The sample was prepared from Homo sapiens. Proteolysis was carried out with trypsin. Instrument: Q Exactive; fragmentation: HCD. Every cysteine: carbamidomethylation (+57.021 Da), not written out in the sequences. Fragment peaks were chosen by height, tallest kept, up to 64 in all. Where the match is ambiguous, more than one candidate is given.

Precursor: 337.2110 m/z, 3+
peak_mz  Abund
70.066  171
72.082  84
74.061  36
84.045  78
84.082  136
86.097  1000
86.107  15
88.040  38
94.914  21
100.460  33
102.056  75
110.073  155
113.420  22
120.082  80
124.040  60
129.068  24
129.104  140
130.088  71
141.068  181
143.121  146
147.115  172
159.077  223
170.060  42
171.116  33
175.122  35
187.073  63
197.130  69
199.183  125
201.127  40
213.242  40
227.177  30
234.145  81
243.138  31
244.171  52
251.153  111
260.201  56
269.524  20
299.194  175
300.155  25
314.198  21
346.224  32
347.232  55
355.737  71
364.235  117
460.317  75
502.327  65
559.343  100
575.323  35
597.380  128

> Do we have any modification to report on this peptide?
No, none to report.

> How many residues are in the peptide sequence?
The peptide has 9 residues.

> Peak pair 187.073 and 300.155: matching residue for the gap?
Between the peaks lies a gap of 113.082, matching leucine or isoleucine (L/I), for which the residue mass is 113.084.

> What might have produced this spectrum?
#1 GEIIHLISK (prob. 99%)

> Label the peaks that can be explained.
147.115 [y1], 74.061 [y1 2+], 234.145 [y2], 347.232 [y3], 460.317 [y4], 597.380 [y5], 299.194 [y5 2+], 355.737 [y6 2+], 187.073 [b2], 300.155 [b3], 129.104 [y1-H2O], 130.088 [y1-NH3], 159.077 [a2], 199.183 [internal II-CO], 201.127 [internal IS], 227.177 [internal II], 243.138 [internal EI], 251.153 [internal IH], 84.045 [imm(E-H2O)], 84.082 [imm(K-NH3)], 86.097 [imm(L/I)], 102.056 [imm(E)], 110.073 [imm(H)]

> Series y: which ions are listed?
y1, y2, y3, y4, y5 and y6.

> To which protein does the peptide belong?
CD2-associated protein (CD2AP, Q9Y5K6), residues 293 to 301.

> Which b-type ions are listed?
b2 and b3.